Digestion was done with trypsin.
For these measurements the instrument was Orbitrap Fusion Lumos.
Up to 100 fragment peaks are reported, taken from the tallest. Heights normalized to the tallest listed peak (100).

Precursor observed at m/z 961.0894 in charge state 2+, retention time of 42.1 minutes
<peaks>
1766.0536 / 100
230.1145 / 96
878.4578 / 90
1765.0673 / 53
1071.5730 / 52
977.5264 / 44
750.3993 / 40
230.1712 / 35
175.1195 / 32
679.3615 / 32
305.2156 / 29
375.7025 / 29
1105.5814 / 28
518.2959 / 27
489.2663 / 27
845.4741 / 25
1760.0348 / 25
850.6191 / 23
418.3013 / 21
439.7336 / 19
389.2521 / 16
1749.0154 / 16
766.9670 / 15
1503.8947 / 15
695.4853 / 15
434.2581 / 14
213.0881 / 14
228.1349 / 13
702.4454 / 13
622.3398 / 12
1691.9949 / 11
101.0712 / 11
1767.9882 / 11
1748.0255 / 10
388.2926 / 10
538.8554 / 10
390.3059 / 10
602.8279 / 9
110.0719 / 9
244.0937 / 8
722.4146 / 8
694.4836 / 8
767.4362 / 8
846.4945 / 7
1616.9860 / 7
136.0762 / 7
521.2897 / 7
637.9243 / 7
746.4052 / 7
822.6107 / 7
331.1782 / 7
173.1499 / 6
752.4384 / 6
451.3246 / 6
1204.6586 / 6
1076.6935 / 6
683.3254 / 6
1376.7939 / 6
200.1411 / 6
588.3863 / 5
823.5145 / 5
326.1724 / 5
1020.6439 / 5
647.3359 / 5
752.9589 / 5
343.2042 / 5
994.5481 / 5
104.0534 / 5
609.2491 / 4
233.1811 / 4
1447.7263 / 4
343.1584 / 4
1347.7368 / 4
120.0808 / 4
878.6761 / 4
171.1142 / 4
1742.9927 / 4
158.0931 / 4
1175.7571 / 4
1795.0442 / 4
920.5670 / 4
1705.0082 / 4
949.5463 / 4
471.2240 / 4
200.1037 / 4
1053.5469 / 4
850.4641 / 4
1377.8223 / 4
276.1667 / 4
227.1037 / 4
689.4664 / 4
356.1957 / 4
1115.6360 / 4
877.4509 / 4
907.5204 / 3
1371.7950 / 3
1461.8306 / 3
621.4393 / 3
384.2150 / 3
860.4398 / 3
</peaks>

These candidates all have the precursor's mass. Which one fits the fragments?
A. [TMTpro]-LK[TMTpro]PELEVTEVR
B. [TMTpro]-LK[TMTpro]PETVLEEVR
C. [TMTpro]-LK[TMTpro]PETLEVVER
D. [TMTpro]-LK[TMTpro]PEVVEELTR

Candidate D, [TMTpro]-LK[TMTpro]PEVVEELTR. b and y ions with a match: 7 for A, 7 for B, 7 for C and 18 for D.

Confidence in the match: 99%
Marked peaks: 158.0931: y1-NH3, 175.1195: y1, 276.1667: y2, 305.2156: tag ion, 326.1724: PEV internal, 389.2521: y3, 390.3059: a1, 418.3013: b1, 518.2959: y4, 588.3863: b5(2+), 637.9243: b6(2+), 647.3359: y5, 683.3254: PEVVEE internal, 702.4454: b7(2+), 746.4052: y6, 752.4384: y10(2+), 766.9670: b8(2+), 822.6107: a2, 823.5145: b9(2+), 845.4741: y7, 1053.5469: y9-H2O, 1071.5730: y9, 1076.6935: b4, 1175.7571: b5, 1503.8947: y10